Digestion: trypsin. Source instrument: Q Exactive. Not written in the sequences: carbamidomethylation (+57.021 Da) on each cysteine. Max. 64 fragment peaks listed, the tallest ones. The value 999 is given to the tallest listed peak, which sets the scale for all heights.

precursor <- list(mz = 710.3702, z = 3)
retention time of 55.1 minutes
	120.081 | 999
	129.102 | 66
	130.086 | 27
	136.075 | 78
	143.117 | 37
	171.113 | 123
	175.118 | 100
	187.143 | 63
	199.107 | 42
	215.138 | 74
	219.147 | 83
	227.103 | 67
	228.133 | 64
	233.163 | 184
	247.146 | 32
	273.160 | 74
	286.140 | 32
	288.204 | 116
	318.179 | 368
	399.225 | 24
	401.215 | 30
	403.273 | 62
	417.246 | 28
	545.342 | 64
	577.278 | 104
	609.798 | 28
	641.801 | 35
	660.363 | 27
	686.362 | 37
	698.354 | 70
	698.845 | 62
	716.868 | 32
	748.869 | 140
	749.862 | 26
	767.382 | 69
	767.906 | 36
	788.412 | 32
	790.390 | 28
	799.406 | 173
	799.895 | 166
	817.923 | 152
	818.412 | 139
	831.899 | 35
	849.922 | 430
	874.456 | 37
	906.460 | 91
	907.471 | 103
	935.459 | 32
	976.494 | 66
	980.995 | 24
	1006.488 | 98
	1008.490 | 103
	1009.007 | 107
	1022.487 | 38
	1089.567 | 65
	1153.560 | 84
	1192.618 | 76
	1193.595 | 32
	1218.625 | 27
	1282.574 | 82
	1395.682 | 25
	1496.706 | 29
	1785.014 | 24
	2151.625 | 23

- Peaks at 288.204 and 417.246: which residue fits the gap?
  The distance between the peaks is 129.042, which fits the residue mass of glutamate (E), 129.043.

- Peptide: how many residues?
  Its length is 18 residues.

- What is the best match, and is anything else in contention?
  LGFITTTLEFAM[Oxidation]QDKELR [0.99]

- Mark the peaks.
  imm(F) 120.081; a(2) 143.117; b(2) 171.113; y(1) 175.118; IT-CO internal 187.143; IT internal 215.138; y(2) 288.204; b(3) 318.179; y(3)-H2O 399.225; y(3) 417.246; y(4) 545.342; y(9)++ 577.278; y(10)++ 641.801; y(5) 660.363; y(11)++ 698.354; y(12)-CH4SO++ 716.868; y(12)++ 748.869; y(6) 788.412; y(13)-H2O++ 790.390; y(13)++ 799.406; y(14)-CH4SO++ 817.923; y(14)++ 849.922; y(15)-CH4SO++ 874.456; y(15)++ 906.460; y(7) 935.459; y(8) 1006.488; y(17)++ 1008.490; y(9)-CH4SO 1089.567; y(9) 1153.560; y(11) 1395.682; y(12) 1496.706

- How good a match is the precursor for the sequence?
  The expected m/z is 710.3698, making the error +0.6 ppm.

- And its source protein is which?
  UTP--glucose-1-phosphate uridylyltransferase (gtaB, Q05852), residues 259 to 276 (other genes whose proteins hold it: 1).

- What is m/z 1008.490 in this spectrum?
  m/z 1008.490 represents y(17)++, namely the last 17 residues (GFITTTLEFAMQDKELR), charge 2+.